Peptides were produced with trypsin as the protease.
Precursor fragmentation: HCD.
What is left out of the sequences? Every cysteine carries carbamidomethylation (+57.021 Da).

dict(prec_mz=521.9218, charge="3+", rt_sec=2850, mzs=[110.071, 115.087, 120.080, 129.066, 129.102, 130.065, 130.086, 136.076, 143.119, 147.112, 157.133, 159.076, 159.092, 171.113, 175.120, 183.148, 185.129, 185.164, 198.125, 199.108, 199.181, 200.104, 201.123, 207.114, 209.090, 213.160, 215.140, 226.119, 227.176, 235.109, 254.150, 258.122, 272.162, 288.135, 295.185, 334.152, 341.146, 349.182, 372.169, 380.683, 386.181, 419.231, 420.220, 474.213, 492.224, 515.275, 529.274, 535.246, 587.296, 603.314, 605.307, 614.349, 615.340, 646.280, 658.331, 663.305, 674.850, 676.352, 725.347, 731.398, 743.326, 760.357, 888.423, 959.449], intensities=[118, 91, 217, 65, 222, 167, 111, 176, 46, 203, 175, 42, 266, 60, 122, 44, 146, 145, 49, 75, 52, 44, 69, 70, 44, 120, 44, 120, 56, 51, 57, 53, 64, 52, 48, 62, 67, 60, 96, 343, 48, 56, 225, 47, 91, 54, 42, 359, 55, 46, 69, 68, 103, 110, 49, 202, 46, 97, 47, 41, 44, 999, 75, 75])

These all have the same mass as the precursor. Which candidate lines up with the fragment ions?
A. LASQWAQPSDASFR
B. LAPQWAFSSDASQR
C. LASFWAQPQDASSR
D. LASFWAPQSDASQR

Candidate C. Matched b and y ions stand at 3 for A, 3 for B, 14 for C and 9 for D.

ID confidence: 99%
Identified fragments:
120.080 immonium F
157.133 a2
159.076 int. AS
159.092 immonium W
175.120 y1
185.129 b2
198.125 int. QP-CO
200.104 int. AQ
207.114 int. SF-CO
226.119 int. QP
235.109 int. SF
254.150 b3-H2O
258.122 int. WA
272.162 b3
341.146 int. PQD
349.182 y3
372.169 y7-NH3++
380.683 y7++
386.181 int. WAQ
419.231 b4
420.220 y4
492.224 int. ASFW
535.246 y5
587.296 b5-H2O
605.307 b5
646.280 y6-NH3
658.331 b6-H2O
663.305 y6
676.352 b6
743.326 y7-NH3
760.357 y7
888.423 y8
959.449 y9